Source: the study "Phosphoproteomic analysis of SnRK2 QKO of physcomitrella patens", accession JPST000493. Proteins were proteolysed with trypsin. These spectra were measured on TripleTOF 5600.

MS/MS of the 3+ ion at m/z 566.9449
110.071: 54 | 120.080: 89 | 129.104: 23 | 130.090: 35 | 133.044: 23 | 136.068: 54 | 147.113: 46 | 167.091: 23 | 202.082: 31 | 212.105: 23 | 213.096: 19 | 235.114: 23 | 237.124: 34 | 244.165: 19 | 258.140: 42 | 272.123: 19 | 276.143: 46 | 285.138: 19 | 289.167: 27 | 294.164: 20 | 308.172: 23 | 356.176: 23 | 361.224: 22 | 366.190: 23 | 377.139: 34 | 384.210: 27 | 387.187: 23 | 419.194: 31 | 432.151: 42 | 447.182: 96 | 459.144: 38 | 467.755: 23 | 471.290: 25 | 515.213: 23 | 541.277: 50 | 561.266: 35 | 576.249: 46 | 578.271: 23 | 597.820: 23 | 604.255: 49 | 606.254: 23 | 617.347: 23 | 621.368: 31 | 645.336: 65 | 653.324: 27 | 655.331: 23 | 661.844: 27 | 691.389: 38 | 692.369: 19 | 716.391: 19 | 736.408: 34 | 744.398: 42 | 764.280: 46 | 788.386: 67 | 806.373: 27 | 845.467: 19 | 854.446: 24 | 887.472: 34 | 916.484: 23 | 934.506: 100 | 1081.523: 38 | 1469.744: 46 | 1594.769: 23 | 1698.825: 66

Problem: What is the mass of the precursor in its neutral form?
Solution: Neutral mass = 3 × (m/z − 1.00728) = 1697.813 Da.

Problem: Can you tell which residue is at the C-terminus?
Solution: It is lysine (K).

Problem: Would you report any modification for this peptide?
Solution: None to report.

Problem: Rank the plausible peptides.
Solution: NDFQIGHVHFVEEK - 0.99

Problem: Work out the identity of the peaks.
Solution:
120.080,Imm-F
788.386,y6
1698.825,precursor
110.071,Imm-H
541.277,y9(2+)
147.113,y1
1469.744,y12
258.140,y2-18
1081.523,y9
561.266,precursor-17(3+)
377.139,b3
887.472,y7
202.082,a2
661.844,y11(2+)
653.324,y11-17(2+)
387.187,y3-18
308.172,internal IGH
597.820,y10(2+)

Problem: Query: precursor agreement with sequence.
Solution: Taking 566.9460 as the calculated m/z, the error equals -1.9 ppm.